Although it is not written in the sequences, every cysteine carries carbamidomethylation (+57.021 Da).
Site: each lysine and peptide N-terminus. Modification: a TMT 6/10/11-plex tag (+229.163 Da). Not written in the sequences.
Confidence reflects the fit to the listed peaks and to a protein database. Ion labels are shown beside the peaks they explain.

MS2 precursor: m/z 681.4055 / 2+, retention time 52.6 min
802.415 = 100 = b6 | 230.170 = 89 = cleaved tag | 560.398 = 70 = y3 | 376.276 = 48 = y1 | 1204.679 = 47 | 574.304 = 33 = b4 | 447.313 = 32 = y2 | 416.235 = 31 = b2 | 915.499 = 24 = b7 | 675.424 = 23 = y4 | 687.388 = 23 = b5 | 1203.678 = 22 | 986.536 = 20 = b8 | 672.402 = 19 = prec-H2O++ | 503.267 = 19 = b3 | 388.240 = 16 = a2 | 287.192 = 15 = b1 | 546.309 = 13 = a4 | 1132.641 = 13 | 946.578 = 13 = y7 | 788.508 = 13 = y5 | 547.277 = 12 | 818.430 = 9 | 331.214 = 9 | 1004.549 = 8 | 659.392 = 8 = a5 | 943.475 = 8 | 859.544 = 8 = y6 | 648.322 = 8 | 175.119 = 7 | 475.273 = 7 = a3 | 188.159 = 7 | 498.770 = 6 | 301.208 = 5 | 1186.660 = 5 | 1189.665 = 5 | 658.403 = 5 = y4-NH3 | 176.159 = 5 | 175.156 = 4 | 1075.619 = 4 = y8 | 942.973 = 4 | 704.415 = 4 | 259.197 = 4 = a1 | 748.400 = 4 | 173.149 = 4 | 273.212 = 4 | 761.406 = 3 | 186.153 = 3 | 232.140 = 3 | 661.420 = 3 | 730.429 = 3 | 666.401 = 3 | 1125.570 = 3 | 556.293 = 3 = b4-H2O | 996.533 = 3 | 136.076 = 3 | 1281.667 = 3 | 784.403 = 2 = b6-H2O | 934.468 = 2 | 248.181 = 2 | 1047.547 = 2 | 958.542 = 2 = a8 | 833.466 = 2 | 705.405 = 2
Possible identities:
- GESALDLAK (prob. 0.99)
Monoisotopic mass: 1360.7968 Da
Mass error: -0.2 ppm
Cleavages seen: 8 of 8
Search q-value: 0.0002
Residues the ladder does not order: none
Probably mixed in: AMDTLGVEYGDKER (3+), giving y1 175.12, b3 547.28, b4 648.32, y3 661.42, b5 761.41, b6 818.43, y5 833.47, y6 996.53, y7 1125.57, y9 1281.67

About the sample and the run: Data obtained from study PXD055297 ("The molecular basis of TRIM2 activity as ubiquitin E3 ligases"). Organisms in this study: Homo sapiens and Mus musculus. The study identifies ubiquitination substrates of the E3 ligase TRIM2 with ubiquitin-specific proximity labelling and TMT proteomics in transfected HEK293-T cells, maps TMEM106B ubiquitination sites and interactors, and profiles the full proteome of wild type versus TRIM2/TRIM3 double knockout mouse stem cell-derived neurons. The sample: method: TMT isobaric labelling, high pH reversed-phase fractionation, nanoLC-MS/MS DDA; fraction: fraction 10. The protease used was trypsin. The fragments were produced by HCD.